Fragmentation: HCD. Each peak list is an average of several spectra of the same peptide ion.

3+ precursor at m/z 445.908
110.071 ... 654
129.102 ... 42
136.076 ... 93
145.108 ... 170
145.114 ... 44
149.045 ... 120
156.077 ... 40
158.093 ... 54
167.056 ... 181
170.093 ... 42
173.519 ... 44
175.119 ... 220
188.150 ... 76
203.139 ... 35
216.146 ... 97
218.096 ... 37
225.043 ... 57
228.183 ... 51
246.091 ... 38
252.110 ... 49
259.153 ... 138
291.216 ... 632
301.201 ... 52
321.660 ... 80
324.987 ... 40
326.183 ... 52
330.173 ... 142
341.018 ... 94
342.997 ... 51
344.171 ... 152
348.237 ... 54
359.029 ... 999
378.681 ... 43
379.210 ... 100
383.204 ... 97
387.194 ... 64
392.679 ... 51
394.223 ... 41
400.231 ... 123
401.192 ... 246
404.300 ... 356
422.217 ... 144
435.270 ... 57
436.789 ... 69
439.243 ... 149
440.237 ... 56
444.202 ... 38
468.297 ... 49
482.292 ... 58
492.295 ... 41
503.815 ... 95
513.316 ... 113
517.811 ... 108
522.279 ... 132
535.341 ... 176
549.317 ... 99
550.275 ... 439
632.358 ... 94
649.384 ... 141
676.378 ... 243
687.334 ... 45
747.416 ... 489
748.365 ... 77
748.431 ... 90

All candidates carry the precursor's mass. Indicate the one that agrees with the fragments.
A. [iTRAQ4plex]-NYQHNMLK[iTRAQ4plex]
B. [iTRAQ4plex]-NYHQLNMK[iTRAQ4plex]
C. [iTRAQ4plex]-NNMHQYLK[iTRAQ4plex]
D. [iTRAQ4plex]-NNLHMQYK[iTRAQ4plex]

Option A: [iTRAQ4plex]-NYQHNMLK[iTRAQ4plex]. Number of matched b and y ions: 10 for A, 6 for B, 3 for C and 2 for D.

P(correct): 99%
Labelled peaks:
imm. H 110.071
imm. Y 136.076
cleaved tag 145.108
NM-CO internal 218.096
NM internal 246.091
HN internal 252.110
b1+ 259.153
y1+ 291.216
b4++ 344.171
b5-NH3++ 392.679
a2+ 394.223
b5++ 401.192
y2+ 404.300
b2+ 422.217
p-NH3+++ 440.237
a3+ 522.279
y3+ 535.341
b3+ 550.275
y4-NH3+ 632.358
y4+ 649.384
b4+ 687.334